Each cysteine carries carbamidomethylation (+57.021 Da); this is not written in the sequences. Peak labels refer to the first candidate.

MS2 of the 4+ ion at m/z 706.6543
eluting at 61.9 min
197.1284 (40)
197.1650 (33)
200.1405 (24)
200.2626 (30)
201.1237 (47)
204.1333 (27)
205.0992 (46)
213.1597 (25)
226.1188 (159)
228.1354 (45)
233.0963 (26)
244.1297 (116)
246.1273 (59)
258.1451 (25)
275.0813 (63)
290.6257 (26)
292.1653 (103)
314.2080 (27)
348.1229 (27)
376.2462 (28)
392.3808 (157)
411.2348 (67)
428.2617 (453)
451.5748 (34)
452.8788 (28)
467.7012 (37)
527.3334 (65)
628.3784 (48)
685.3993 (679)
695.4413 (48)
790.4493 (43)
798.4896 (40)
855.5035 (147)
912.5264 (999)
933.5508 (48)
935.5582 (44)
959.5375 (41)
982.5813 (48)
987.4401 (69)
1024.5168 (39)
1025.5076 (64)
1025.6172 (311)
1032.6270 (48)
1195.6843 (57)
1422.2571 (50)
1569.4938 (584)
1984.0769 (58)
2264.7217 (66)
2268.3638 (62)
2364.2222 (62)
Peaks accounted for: 912.53: y10 | 685.40: y7 | 428.26: y4 | 1025.62: y11 | 855.50: y9 | 244.13: int DK | 292.17: int YK | 411.23: y4-NH3 | 527.33: y5 | 628.38: y6 | 982.58: y19-H2O^2 | 201.12: int TV | 205.10: a2 | 228.14: int IGG | 798.49: y8 | 197.13: int VP | 348.12: b3 | 233.10: b2 | 258.15: int GTV
Rank 1: MTDKPLRIPLQDVYKIGGIGTVPVGR
Match probability: 0.90
Molecular formula: C127H215N35O35S
Monoisotopic mass: 2822.5841 Da
Share of listed intensity explained: 61%

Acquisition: This sample is of Schistosoma mansoni origin. Conditions of this sample: material: esophageal fragment; time: adult, 45 days after mouse infection. Proteins were digested with trypsin.